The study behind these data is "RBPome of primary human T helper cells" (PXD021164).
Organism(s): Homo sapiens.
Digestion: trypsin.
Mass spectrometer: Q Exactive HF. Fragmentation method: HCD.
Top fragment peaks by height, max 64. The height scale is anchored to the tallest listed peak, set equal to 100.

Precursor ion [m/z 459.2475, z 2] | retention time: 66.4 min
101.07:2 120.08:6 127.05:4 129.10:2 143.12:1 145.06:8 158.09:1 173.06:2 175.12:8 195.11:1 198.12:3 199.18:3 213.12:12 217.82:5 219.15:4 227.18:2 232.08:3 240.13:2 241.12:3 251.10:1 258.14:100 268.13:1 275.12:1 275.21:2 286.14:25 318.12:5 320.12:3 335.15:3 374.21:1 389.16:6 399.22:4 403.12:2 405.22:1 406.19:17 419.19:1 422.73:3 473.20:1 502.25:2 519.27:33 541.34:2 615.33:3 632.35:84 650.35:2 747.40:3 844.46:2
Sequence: (cam)-DILIAC(cam)R
Estimated confidence: 0.60
Also possible: D(cam)ILIAC(cam)R, 0.30
Source protein: Leucine-rich PPR motif-containing protein, mitochondrial (LRPPRC, P42704)
Observed mass: 916.480 Da
Labelled peaks for the leading candidate: a_1 (145.06); y_1-17 (158.09); b_1 (173.06); y_1 (175.12); internal IL-28 (199.18); internal IL (227.18); internal AC(cam) (232.08); a_2 (258.14); b_2-18 (268.13); b_2 (286.14); y_2-17 (318.12); y_2 (335.15); y_3-17 (389.16); b_3 (399.22); y_3 (406.19); y_4-17 (502.25); y_4 (519.27); y_5-17 (615.33); y_5 (632.35)